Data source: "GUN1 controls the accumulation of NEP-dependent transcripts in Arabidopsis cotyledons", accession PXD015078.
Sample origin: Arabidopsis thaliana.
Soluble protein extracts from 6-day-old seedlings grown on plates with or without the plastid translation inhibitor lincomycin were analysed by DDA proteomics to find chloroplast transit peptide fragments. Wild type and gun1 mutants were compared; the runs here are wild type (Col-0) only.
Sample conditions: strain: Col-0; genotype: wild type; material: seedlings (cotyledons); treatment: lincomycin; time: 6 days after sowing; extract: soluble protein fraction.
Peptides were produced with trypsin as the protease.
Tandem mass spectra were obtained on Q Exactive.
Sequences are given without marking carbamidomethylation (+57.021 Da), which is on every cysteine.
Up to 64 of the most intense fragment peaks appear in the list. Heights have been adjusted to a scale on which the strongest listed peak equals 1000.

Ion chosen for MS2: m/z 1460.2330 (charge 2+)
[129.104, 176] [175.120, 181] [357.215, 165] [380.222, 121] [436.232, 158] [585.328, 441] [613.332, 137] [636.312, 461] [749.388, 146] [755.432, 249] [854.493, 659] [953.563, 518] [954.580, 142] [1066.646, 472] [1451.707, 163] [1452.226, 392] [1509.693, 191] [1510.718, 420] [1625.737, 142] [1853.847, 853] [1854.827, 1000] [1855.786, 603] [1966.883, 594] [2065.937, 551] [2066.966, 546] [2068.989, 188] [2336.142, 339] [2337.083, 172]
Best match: KLDLDGLVVIGGDDSNTNACLLAENFR (prob. 90%)
Calculated monoisotopic mass: 2918.4444 Da
Mass error: +2.4 ppm
Share of listed intensity explained: 49%
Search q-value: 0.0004
Assignments: 175.120 is y1+ | 436.232 is y3+ | 636.312 is y5+ | 749.388 is y6+ | 1509.693 is y13+ | 1966.883 is y18+ | 2065.937 is y19+ | 357.215 is b3+ | 585.328 is b5+ | 755.432 is b7+ | 854.493 is b8+ | 953.563 is b9+ | 1066.646 is b10+ | 1451.707 is precursor-NH3++